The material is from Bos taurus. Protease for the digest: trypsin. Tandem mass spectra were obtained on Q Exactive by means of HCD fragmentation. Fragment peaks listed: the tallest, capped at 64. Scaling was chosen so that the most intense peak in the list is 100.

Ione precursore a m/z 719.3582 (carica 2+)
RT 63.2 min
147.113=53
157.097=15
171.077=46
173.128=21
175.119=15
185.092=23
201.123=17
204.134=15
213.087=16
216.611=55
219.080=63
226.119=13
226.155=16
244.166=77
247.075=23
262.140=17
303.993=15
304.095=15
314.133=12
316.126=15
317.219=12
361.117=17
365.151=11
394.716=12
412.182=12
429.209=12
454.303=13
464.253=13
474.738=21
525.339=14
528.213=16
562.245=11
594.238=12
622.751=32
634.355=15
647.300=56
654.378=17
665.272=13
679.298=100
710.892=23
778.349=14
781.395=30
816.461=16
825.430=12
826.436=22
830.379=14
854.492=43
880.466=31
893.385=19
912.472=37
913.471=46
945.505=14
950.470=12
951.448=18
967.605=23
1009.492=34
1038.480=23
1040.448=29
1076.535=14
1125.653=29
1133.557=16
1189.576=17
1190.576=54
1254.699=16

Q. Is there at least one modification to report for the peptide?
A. Yes. Mods: oxidation on M8 and oxidation on M11.

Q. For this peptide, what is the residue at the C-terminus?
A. Residue: lysine (K).

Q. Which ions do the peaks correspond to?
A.
147.113	y1+
204.134	y2+
316.126	b4+
317.219	y3+
412.182	b5-NH3+
429.209	b5+
464.253	y4+
634.355	y6+
781.395	y7+
816.461	y8-CH4SO+
880.466	y8+
945.505	y9-CH4SO+

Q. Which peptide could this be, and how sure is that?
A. {"SGGNLEVM(ox)GLM(ox)LGK": "99%"}
Looks chimeric with: DMGGYSTTTDFIK (2+), giving b2+ 247.075, b3+ 304.095, b4+ 361.117, y7+ 825.430, y8+ 912.472, y11+ 1189.576